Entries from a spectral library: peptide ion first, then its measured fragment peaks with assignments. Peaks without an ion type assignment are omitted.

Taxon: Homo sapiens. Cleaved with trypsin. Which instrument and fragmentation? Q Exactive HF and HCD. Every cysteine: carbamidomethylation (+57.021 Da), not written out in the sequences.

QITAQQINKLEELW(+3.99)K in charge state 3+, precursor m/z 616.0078
m/z 101.071 I 56 <a1>
m/z 102.055 I 17 <immonium E>
m/z 129.102 I 74 <y1-H2O>
m/z 130.086 I 41 <y1-NH3>
m/z 145.097 I 28 <internal-TA-CO>
m/z 147.113 I 54 <y1>
m/z 159.092 I 18 <immonium W>
m/z 173.092 I 23 <internal-TA>
m/z 214.155 I 100 <a2>
m/z 224.139 I 27 <b2-H2O>
m/z 225.124 I 23 <b2-NH3>
m/z 242.150 I 27 <b2>
m/z 257.124 I 14 <internal-QQ>
m/z 320.160 I 31 <y2-NH3>
m/z 326.170 I 42 <b3-NH3>
m/z 337.187 I 44 <y2>
m/z 396.225 I 14 <b4-H2O>
m/z 450.272 I 21 <y3>
m/z 524.283 I 27 <b5-H2O>
m/z 579.312 I 17 <y4>
m/z 610.003 I 66 <prec-H2O³⁺>
m/z 643.860 I 16 <y10-H2O²⁺>
m/z 644.349 I 27 <y10-NH3²⁺>
m/z 652.341 I 33 <b6-H2O>
m/z 652.859 I 12 <y10²⁺>
m/z 707.889 I 22 <y11-H2O²⁺>
m/z 708.372 I 83 <y11-NH3²⁺>
m/z 716.893 I 18 <y11²⁺>
m/z 746.406 I 12 <b13-H2O²⁺>
m/z 752.417 I 32 <y12²⁺>
m/z 765.426 I 15 <b7-H2O>
m/z 802.942 I 50 <y13²⁺>
m/z 803.431 I 56 <y6-H2O>
m/z 821.439 I 34 <y6>
m/z 1063.573 I 27 <y8>
Confidence: 90%